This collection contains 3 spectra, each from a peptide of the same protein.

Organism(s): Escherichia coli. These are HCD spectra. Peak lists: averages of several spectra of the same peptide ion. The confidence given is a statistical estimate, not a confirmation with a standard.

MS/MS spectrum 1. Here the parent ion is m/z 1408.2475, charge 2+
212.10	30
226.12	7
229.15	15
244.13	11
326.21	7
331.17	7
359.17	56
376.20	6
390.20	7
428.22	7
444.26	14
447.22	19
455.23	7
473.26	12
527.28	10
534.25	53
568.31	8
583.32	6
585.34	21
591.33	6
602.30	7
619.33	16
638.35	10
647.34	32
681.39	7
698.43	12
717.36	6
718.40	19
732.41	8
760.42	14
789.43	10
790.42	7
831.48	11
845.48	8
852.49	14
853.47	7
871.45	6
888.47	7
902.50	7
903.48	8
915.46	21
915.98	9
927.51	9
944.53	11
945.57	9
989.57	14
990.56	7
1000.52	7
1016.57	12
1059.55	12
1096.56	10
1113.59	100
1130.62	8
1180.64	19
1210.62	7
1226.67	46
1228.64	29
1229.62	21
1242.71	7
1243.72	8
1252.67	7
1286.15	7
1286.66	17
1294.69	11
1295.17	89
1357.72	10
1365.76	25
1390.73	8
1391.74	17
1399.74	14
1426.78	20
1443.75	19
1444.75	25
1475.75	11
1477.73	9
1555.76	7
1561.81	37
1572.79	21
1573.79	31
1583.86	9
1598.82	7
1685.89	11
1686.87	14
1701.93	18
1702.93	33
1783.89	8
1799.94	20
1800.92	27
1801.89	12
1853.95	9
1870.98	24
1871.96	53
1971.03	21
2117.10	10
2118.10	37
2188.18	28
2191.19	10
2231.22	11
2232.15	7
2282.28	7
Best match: LLPNFIFVAN[Deamidated]IESKDPQQIISGNEK
Estimated confidence: 99%
Fragment matches: 212.10 internal PN, 226.12 internal PQ, 244.13 internal KD, 359.17 internal PNF, 390.20 y3, 428.22 internal SKDP, 447.22 y4, 534.25 y5, 568.31 b5-NH3, 585.34 b5, 619.33 internal PNFIF, 647.34 y6, 681.39 b6-NH3, 698.43 b6, 718.40 internal PNFIFV, 760.42 y7, 845.48 b7, 871.45 y8-NH3, 888.47 y8, 927.51 b8-NH3, 944.53 b8, 1016.57 y9, 1059.55 y19++, 1096.56 y10-NH3, 1113.59 y10, 1130.62 b10, 1180.64 y21-H2O++, 1210.62 y11-H2O, 1226.67 b11-NH3, 1228.64 y11, 1229.62 y11 isotope, 1243.72 b11, 1286.15 y23-H2O++, 1286.66 y23-NH3++, 1295.17 y23++, 1399.74 prec-NH3++, 1443.75 y13, 1444.75 y13 isotope, 1555.76 y14-NH3, 1572.79 y14, 1573.79 y14 isotope, 1685.89 y15, 1686.87 y15 isotope, 1702.93 b15, 1783.89 y16-NH3, 1799.94 b16, 1800.92 y16, 1853.95 y17-H2O, 1871.96 y17, 1971.03 y18, 2118.10 y19, 2231.22 y20, 2282.28 b20

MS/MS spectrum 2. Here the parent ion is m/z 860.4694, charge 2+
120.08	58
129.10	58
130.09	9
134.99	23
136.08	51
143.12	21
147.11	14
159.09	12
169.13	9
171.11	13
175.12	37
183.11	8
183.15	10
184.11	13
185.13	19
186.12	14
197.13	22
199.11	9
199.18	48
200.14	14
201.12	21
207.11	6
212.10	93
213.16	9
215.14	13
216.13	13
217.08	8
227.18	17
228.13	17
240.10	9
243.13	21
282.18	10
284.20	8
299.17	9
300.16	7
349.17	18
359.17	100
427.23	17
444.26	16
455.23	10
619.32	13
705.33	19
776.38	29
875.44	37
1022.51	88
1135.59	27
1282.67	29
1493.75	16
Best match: LLPNFIFVANIESKD
Estimated confidence: 99%
Fragment matches: 120.08 immonium F, 199.18 a2, 227.18 b2, 299.17 internal ANI, 349.17 y3, 359.17 internal PNF, 619.32 internal PNFIF, 705.33 y6, 776.38 y7, 875.44 y8, 1022.51 y9, 1135.59 y10, 1282.67 y11, 1493.75 y13

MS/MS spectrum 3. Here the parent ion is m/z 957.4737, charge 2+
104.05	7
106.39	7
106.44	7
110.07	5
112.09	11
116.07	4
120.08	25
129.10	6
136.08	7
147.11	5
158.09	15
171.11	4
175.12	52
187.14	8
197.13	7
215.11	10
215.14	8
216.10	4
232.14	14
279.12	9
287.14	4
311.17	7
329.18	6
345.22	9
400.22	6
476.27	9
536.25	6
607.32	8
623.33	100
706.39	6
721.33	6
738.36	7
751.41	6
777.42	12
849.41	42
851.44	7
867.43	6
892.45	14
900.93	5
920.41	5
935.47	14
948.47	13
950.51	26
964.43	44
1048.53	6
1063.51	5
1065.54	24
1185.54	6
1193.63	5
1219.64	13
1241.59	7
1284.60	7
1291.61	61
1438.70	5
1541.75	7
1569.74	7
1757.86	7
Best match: LTNANVVDDVIDFMLGR with a sodium ion in place of a proton (+21.982 Da); the site is not settled
Estimated confidence: 99%
Fragment matches: 104.05 immonium M, 112.09 immonium R-NH3, 120.08 immonium F, 158.09 y1-NH3, 171.11 internal LG, 175.12 y1, 187.14 a2, 197.13 b2-H2O, 215.11 y2-NH3, 215.14 b2, 216.10 internal TN, 232.14 y2, 279.12 internal FM, 287.14 internal TNA, 311.17 b3-H2O, 329.18 b3, 345.22 y3, 400.22 b4, 476.27 y4, 623.33 y5, 721.33 y6-NH3, 738.36 y6, 849.41 b8, 851.44 y7, 900.93 y16++, 948.47 prec-H2O++, 950.51 y8, 964.43 b9, 1063.51 b10, 1065.54 y9, 1284.60 y11-NH3, 1291.61 b12

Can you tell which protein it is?
Glycine--tRNA ligase beta subunit (glyS, P00961).

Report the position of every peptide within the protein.
LLPNFIFVANIESKD (297-311), LLPNFIFVANIESKDPQQIISGNEK (297-321), LTNANVVDDVIDFMLGR (515-531).

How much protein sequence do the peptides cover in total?
Coverage = 42/689 residues = 6%.